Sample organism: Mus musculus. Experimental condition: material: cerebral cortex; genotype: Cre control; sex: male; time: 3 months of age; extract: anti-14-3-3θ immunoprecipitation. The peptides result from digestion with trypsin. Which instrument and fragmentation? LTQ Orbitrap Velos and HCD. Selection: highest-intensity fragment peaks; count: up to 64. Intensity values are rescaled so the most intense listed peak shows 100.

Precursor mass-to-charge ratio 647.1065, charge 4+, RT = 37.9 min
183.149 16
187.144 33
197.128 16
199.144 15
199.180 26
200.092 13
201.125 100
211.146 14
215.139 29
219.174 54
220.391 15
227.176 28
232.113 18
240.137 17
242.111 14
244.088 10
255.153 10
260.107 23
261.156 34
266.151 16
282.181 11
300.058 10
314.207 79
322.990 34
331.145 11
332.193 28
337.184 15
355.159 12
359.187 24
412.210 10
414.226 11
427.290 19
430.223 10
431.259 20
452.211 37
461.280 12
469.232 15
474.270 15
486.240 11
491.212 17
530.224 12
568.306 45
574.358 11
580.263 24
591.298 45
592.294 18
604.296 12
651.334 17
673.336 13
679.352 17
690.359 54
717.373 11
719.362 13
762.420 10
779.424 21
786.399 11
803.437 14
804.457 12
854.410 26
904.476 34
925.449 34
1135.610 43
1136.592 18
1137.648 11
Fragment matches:
b2 201.125
y2 261.156
int(PPA) 266.151
b3 314.207
int(C[Carbamidomethyl]VA) 331.145
y3 332.193
int(PPAA) 337.184
int(PAAD) 355.159
b4 427.290
y4 431.259
int(PPAAD) 452.211
b5 574.358
y5 591.298
y6-NH3 673.336
y6 690.359
y7 803.437
y8 904.476
b11-H2O 1135.610
y22^2+ 1136.592
Proposed peptide: TVLIFPPAADQVATGTVTIVC[Carbamidomethyl]VANK (highly likely)
Observed mass: 2584.397 Da; Specificity: one end was not made by the enzyme; Residues whose order the peaks leave open: T1-V2, P6-V17, N24-K25